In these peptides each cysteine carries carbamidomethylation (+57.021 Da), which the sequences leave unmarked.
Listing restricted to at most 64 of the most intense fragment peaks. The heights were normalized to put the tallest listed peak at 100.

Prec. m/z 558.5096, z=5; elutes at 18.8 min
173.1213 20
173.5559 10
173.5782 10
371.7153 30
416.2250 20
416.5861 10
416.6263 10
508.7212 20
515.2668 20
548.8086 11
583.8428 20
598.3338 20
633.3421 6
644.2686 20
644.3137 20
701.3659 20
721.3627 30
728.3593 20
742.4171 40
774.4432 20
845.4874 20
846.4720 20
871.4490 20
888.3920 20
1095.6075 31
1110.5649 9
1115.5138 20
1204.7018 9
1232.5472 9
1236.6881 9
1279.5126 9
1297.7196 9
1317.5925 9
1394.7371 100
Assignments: y7 (742.4171); y7^2 (371.7153); y8 (871.4490); y13 (1394.7371); b9 (1095.6075); y10-17 (1110.5649)
Proposed peptides:
1. RREQLLQGNVSIPGLQQEPSARPSK - 60%
2. another sequence or form - 40%
Measured neutral mass: 2787.512 Da

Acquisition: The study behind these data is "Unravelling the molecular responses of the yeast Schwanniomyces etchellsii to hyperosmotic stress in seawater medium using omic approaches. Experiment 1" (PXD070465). Experimental condition: organism: Schwanniomyces etchellsii; strain: CECT 11406; material: yeast cells. The digesting enzyme was trypsin. Mass spectrometer used: TripleTOF 6600+.